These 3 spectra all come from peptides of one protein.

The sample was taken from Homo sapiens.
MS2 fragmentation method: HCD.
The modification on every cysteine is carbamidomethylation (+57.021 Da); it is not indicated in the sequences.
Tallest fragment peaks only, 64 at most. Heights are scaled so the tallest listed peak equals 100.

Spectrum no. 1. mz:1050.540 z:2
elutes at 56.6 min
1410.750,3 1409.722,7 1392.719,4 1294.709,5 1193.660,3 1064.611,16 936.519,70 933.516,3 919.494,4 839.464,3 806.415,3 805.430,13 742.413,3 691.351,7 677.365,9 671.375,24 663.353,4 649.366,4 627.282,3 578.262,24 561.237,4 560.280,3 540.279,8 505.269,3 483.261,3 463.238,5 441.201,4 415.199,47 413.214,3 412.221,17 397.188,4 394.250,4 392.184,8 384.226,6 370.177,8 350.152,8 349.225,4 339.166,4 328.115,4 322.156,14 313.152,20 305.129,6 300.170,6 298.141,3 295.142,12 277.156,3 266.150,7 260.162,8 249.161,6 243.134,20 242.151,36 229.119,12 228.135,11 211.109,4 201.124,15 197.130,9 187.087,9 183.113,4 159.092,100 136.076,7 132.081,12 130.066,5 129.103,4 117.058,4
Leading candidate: DLWYLDTEKPPAPSQVQL
Estimated probability: 99%
Fragment annotation: 159.092 imm W | 936.519 y9 | 415.199 b3 | 242.151 y2-H2O | 578.262 b4 | 671.375 y6 | 243.134 y2-NH3 | 313.152 internal PSQ | 412.221 internal PSQV | 1064.611 y10 | 201.124 a2 | 322.156 internal WY-CO | 295.142 internal PSQ-H2O | 229.119 b2 | 228.135 internal QV | 260.162 y2 | 540.279 internal PSQVQ | 392.184 internal YLD | 350.152 internal WY | 136.076 imm Y | 691.351 b5 | 1409.722 y13 | 266.150 internal PPA | 249.161 internal YL-CO | 300.170 internal LW | 463.238 internal LWY | 1294.709 y12 | 211.109 b2-H2O | 397.188 b3-H2O | 663.353 a5 | 919.494 y9-NH3 | 1392.719 y13-NH3 | 277.156 internal YL | 1193.660 y11 | 742.413 y7 | 839.464 y8

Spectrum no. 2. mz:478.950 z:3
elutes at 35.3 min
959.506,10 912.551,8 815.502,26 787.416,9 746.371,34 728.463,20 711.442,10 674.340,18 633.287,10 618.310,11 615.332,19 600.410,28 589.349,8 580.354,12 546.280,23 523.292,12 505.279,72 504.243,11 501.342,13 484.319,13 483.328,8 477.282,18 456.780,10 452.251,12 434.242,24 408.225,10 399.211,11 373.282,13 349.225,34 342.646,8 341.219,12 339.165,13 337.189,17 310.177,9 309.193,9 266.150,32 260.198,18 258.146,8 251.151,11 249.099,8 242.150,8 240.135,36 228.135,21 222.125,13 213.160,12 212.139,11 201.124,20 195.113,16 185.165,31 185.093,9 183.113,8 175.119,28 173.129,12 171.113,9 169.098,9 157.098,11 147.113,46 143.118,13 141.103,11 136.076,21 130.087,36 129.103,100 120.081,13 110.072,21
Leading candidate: EKPPAPSQVQLIK
Estimated probability: 99%
Fragment annotation: 129.103 y1-H2O | 505.279 b5-H2O | 147.113 y1 | 240.135 b2-H2O | 130.087 y1-NH3 | 266.150 internal PPA | 600.410 y5 | 815.502 y7 | 434.242 b4-H2O | 728.463 y6 | 260.198 y2 | 337.189 b3-H2O | 501.342 y4 | 373.282 y3 | 484.319 y4-NH3 | 341.219 internal VQL | 523.292 b5 | 452.251 b4 | 580.354 y11-H2O 2+ | 456.780 y8 2+ | 711.442 y6-NH3 | 169.098 b3-H2O 2+ | 258.146 b2 | 912.551 y8 | 483.328 y4-H2O | 589.349 y11 2+

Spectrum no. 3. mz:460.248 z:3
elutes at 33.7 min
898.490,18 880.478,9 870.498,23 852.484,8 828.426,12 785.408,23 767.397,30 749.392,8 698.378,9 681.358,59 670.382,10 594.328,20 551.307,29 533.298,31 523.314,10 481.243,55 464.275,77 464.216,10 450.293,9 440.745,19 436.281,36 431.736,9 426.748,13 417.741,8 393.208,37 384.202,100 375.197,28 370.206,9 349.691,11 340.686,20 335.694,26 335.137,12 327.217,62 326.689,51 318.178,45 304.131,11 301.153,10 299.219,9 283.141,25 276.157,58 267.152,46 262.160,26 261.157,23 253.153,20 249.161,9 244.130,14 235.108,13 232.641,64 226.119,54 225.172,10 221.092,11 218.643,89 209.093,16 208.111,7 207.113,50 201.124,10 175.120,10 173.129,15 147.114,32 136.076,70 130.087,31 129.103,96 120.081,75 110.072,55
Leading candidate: RLGHSFSLYGNK
Estimated probability: 99%
Fragment annotation: 384.202 b7-H2O 2+ | 129.103 y1-H2O | 464.275 b4 | 120.081 imm F | 136.076 imm Y | 232.641 b4 2+ | 327.217 b3 | 681.358 y6 | 276.157 b5 2+ | 481.243 y4 | 110.072 imm H | 207.113 internal SF-CO | 267.152 b5-H2O 2+ | 318.178 y3 | 393.208 b7 2+ | 436.281 a4 | 147.114 y1 | 533.298 b5-H2O | 130.087 y1-NH3 | 767.397 b7-H2O | 551.307 b5 | 261.157 y2 | 870.498 a8 | 785.408 b7 | 594.328 y5 | 340.686 b6-H2O 2+ | 440.745 b8-H2O 2+ | 898.490 b8 | 173.129 internal SL-CO | 244.130 y2-NH3 | 235.108 internal SF | 335.137 internal YGN | 828.426 y7 | 349.691 b6 2+ | 221.092 internal YG | 523.314 a5 | 201.124 internal SL | 301.153 y3-NH3 | 464.216 y4-NH3 | 670.382 a6 | 698.378 b6 | 299.219 a3 | 880.478 b8-H2O

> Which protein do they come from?
Host cell factor 2 (HCFC2, Q9Y5Z7).

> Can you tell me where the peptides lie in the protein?
RLGHSFSLYGNK (127-138), DLWYLDTEKPPAPSQVQL (348-365), EKPPAPSQVQLIK (355-367).

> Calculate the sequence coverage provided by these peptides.
Sequence coverage: 32/792 residues, 4%.